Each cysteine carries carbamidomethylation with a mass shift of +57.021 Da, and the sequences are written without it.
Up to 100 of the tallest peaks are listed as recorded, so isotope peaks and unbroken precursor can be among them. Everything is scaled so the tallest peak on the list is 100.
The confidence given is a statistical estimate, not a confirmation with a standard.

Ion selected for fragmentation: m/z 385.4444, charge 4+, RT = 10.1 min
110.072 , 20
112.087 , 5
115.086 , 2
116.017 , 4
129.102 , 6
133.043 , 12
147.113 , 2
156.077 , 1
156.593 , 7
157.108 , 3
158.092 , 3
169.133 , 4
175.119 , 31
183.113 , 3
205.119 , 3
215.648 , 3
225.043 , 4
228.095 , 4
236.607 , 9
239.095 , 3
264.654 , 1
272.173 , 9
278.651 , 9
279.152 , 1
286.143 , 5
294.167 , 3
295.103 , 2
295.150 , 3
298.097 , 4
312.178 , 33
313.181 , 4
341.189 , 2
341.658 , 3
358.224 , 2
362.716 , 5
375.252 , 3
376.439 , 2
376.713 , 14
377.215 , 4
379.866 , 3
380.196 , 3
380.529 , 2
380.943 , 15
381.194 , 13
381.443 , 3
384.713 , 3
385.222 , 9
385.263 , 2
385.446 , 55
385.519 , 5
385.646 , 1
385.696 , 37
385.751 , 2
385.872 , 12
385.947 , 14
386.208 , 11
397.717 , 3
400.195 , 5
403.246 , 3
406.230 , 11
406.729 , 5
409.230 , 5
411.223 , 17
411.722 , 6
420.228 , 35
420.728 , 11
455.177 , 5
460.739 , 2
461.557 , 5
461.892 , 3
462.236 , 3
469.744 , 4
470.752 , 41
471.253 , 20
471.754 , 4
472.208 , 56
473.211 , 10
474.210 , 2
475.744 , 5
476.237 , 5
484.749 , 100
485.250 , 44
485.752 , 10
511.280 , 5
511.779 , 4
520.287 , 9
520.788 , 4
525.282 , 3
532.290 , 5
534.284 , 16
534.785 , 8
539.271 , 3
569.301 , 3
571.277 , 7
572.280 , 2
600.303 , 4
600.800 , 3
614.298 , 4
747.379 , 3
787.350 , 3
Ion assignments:
m/z 175.119: y1
m/z 312.178: y2
m/z 156.593: y2(2+)
m/z 472.208: y3
m/z 236.607: y3(2+)
m/z 571.277: y4
m/z 286.143: y4(2+)
m/z 787.350: y6
m/z 461.557: y11(3+)
m/z 400.195: b3
m/z 278.651: b4(2+)
m/z 376.713: b6(2+)
m/z 420.228: b7(2+)
m/z 484.749: b8(2+)
m/z 534.284: b9(2+)
m/z 614.298: b10(2+)
m/z 157.108: y1-H2O
m/z 158.092: y1-NH3
m/z 294.167: y2-H2O
m/z 295.150: y2-NH3
m/z 455.177: y3-NH3
m/z 228.095: y3-NH3(2+)
m/z 341.658: y5-H2O(2+)
m/z 539.271: b4-NH3
m/z 411.223: b7-H2O(2+)
m/z 475.744: b8-H2O(2+)
m/z 476.237: b8-NH3(2+)
m/z 525.282: b9-H2O(2+)
m/z 380.943: precursor-H2O(4+)
m/z 385.446: precursor(4+)
m/z 298.097: int CH
m/z 110.072: immonium H
m/z 112.087: immonium R-NH3
m/z 133.043: immonium C(cam)
m/z 279.152: b4(2+) 13C
m/z 313.181: y2 13C
m/z 377.215: b6(2+) 13C
m/z 381.194: precursor-H2O(4+) 13C
m/z 381.443: precursor-H2O(4+) 13C2
m/z 385.696: precursor(4+) 13C
m/z 385.947: precursor(4+) 13C2
m/z 411.722: b7-H2O(2+) 13C
m/z 420.728: b7(2+) 13C
m/z 461.892: y11(3+) 13C
m/z 473.211: y3 13C
m/z 474.210: y3 13C2
m/z 485.250: b8(2+) 13C
m/z 485.752: b8(2+) 13C2
m/z 534.785: b9(2+) 13C
m/z 572.280: y4 13C
Ranked matches:
- RQ[Deamidated]NRPVSEVCHR - low
- RQN[Deamidated]RPVSEVCHR - low
Localization is not certain.
Observed mass: 1537.748 Da

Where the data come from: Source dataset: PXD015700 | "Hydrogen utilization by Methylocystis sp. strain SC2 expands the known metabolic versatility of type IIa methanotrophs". Sample organism: Methylocystis hydrogenophila. Sample details: strain: SC2; material: cells. Protein cleavage by trypsin. Instrument of acquisition: Q Exactive.